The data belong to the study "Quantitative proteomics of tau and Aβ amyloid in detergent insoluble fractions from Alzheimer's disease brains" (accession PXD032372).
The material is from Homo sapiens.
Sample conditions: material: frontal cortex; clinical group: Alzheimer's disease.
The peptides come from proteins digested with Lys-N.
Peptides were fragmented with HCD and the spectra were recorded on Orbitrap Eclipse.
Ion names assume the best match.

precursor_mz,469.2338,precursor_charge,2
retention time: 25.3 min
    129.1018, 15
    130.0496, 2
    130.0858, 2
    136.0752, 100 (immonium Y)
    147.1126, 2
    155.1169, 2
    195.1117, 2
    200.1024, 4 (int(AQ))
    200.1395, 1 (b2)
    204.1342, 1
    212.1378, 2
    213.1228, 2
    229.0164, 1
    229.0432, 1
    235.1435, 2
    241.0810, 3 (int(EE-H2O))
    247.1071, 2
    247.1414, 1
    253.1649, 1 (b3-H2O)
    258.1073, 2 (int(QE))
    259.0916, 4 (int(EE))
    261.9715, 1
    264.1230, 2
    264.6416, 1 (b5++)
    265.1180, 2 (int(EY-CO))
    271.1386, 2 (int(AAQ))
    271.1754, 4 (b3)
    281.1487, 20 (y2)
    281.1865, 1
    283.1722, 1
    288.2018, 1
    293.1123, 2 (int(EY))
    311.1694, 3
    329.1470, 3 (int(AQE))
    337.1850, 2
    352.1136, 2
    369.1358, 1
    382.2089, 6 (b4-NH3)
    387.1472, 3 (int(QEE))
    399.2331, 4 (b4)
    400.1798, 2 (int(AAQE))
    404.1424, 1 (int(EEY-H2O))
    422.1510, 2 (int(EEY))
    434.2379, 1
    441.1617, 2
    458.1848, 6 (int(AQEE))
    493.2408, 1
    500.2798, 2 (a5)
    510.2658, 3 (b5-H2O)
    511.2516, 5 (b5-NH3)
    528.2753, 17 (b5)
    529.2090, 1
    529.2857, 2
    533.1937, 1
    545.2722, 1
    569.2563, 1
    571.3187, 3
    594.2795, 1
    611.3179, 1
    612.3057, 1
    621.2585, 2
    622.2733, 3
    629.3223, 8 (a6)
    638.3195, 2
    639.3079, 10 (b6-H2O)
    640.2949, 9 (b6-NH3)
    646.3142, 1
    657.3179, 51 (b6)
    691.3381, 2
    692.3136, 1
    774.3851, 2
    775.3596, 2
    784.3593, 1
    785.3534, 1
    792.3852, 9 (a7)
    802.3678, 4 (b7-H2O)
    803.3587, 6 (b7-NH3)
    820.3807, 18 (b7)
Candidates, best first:
1) KAAQEEYV [99%]
Modified residues: none
Elemental formula: C41H64N10O15
Matched intensity: 78%
Bond coverage: 6 of 7
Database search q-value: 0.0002
Protein: Fructose-bisphosphate aldolase A (ALDOA, P04075)
Protein positions: 322-329
Species: Homo sapiens
Neutral mass: 936.453 Da